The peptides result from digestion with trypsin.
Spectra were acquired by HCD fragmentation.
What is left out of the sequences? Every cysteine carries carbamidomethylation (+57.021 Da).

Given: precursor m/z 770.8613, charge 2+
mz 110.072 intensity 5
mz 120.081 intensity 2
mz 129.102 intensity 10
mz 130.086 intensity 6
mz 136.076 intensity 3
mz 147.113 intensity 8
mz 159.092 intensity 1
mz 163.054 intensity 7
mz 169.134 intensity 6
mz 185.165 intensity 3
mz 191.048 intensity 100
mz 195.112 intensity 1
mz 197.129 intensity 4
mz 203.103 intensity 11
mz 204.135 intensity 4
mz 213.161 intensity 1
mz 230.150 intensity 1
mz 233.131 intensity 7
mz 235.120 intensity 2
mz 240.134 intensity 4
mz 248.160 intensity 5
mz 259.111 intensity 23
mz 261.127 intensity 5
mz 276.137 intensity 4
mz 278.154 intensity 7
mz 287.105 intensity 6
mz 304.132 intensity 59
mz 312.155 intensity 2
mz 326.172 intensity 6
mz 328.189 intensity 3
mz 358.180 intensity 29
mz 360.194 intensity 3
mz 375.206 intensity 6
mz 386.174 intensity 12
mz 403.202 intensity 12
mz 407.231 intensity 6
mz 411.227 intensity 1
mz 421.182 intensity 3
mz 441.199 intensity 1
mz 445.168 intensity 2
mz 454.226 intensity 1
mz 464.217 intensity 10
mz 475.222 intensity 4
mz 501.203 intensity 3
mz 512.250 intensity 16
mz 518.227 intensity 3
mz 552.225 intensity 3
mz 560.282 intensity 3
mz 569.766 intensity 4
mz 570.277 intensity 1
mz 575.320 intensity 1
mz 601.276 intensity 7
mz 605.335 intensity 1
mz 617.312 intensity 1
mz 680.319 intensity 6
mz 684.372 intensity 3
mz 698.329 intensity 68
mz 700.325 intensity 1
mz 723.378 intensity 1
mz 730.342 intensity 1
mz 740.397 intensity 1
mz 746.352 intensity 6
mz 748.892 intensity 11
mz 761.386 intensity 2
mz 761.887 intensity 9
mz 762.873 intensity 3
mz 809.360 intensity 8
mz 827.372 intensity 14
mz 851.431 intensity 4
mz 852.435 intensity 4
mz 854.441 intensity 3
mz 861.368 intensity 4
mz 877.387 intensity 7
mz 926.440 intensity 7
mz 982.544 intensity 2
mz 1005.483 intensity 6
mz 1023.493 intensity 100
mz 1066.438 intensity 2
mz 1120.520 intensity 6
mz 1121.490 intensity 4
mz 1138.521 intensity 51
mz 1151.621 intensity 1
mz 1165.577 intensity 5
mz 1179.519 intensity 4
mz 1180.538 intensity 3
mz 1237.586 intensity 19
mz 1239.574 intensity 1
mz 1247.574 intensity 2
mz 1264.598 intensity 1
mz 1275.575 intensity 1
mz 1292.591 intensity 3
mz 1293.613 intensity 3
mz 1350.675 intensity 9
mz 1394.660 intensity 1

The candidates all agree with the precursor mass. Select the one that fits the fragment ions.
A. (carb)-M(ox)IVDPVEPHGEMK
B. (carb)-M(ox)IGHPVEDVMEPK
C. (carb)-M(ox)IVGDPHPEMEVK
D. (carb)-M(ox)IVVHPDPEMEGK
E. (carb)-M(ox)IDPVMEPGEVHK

The answer is A, (carb)-M(ox)IVDPVEPHGEMK. Per candidate, the matched b and y ions number 17 for A, 5 for B, 10 for C, 10 for D and 6 for E.

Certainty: confident
Ion assignments: y_9 1023.493 | b_1 191.048 | y_6 698.329 | b_2 304.132 | y_10 1138.521 | y_11 1237.586 | y_9^2 512.250 | y_7 827.372 | b_3 403.202 | y_4 464.217 | y_1-H2O 129.102 | y_12 1350.675 | y_1 147.113 | y_7-H2O 809.360 | y_5 601.276 | a_1 163.054 | y_2 278.154 | y_8 926.440 | a_3 375.206 | y_6-H2O 680.319 | y_1-NH3 130.086 | internal-PV-CO 169.134 | y_9-H2O 1005.483 | internal-PVE 326.172 | y_2-NH3 261.127 | imm(H) 110.072 | y_10-NH3 1121.490 | y_10^2 569.766 | a_2 276.137 | internal-PV 197.129 | b_2-CH4SO 240.134 | internal-EPHG 421.182 | b_4 518.227 | internal-PHGEM 552.225 | internal-PVEPH 560.282 | internal-IVD 328.189 | internal-IV-CO 185.165 | internal-PH 235.120 | internal-VDP 312.155 | internal-DPVE 441.199 | internal-VDPV 411.227 | internal-IV 213.161